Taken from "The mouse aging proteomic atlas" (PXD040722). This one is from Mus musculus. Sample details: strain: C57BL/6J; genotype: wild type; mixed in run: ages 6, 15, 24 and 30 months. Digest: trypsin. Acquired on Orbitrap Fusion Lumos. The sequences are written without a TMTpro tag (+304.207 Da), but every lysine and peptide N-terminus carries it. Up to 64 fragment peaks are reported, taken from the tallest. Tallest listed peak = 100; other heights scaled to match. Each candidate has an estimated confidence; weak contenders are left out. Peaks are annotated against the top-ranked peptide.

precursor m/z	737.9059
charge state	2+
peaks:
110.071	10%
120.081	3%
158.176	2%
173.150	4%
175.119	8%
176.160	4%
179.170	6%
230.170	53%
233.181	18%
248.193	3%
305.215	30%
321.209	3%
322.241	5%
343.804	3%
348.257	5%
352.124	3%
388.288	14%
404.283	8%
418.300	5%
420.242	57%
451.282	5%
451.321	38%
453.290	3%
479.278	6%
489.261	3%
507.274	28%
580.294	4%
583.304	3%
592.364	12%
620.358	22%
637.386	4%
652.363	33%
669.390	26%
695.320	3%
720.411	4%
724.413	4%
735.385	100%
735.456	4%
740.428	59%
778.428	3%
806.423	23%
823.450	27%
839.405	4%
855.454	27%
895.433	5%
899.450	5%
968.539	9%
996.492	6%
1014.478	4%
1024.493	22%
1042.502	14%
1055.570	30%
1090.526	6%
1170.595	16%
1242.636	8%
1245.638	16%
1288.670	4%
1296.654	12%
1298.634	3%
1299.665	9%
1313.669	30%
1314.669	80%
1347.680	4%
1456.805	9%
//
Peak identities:
305.215 → cleaved tag
451.321 → y1
479.278 → a2
489.261 → b2-H2O
507.274 → b2
592.364 → a3
620.358 → b3
652.363 → y3-NH3
669.390 → y3
735.385 → b4
740.428 → y4
778.428 → a5
806.423 → b5
855.454 → y5
968.539 → y6
996.492 → a7
1024.493 → b7
Best match: SDLDAAM[Oxidation]K
Est. probability: 0.55
Competing matches: DSLDAAM[Oxidation]K, 0.40
Neutral mass: 1473.797 Da